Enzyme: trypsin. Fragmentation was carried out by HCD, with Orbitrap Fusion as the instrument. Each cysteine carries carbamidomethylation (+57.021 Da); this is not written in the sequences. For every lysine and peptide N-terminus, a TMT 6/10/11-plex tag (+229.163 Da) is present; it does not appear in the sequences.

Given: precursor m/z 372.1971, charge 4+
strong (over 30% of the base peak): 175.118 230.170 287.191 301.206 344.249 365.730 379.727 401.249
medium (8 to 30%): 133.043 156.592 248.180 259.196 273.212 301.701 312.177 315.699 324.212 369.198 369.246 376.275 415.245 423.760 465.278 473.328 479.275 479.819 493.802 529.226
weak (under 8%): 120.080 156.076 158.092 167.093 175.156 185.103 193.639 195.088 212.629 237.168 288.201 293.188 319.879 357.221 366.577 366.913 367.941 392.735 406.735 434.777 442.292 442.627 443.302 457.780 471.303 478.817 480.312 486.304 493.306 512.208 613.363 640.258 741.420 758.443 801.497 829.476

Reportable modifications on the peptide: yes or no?
No reportable modification.

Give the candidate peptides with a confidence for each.
#1 RPFQAQCGHR [99%]

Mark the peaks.
120.080 Imm-F, 133.043 Imm-C(cam), 156.592 y2^2, 158.092 y1-NH3, 175.118 y1, 185.103 y3^2, 193.639 b1^2, 230.170 whole tag, 312.177 y2, 315.699 b3^2, 367.941 parent-NH3^4, 369.198 y3, 379.727 b4^2, 406.735 b5-NH3^2, 415.245 b5^2, 479.275 b6^2, 529.226 y4, 613.363 b3-NH3, 640.258 y5-NH3, 741.420 b4-NH3, 758.443 b4

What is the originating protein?
TNF receptor-associated factor 2 (TRAF2, Q12933), residues 43 to 52.

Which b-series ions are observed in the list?
b1, b3, b4, b5 and b6.

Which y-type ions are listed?
y1, y2, y3 and y4.